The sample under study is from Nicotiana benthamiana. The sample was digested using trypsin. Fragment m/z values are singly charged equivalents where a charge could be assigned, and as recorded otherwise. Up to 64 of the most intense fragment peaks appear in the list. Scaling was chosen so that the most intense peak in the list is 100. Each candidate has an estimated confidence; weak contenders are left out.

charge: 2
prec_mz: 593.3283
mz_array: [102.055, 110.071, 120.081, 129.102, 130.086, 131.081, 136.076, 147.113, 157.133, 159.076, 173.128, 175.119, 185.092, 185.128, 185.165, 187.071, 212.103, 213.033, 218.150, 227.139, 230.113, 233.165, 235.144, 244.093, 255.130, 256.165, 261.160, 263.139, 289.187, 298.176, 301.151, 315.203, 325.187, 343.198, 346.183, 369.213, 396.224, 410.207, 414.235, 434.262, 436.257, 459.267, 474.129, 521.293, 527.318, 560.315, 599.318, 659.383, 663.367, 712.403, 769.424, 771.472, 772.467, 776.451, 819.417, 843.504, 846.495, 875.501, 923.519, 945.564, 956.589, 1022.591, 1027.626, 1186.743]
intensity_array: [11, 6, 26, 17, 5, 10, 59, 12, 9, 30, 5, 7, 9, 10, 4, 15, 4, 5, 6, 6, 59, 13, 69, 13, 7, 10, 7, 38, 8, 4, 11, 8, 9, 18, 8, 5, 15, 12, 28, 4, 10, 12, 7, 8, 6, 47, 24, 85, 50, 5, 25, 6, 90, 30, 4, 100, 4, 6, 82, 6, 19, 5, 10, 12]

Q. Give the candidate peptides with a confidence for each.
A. YVFLAASSSLK, near certain, 99%

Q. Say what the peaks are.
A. 120.081 [imm(F)], 129.102 [y_1-H2O], 130.086 [y_1-NH3], 136.076 [imm(Y)], 147.113 [y_1], 212.103 [int AAS-H2O], 230.113 [int AAS], 235.144 [a_2], 256.165 [int LAA], 263.139 [b_2], 343.198 [int LAAS], 410.207 [b_3], 434.262 [y_4], 521.293 [y_5], 663.367 [y_7], 776.451 [y_8], 923.519 [y_9], 1022.591 [y_10]

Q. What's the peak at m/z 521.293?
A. Assignment for m/z 521.293: y_5, i.e. the last 5 residues (SSSLK), charge 1+.

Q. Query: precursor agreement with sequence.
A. Calculated m/z: 593.3293; error: -1.8 ppm.

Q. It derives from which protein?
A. DNA topoisomerase I (LOC104237816, A0A1U7XTW7, Nicotiana sylvestris), residues 541 to 551; it is shared, with other genes numbering 3.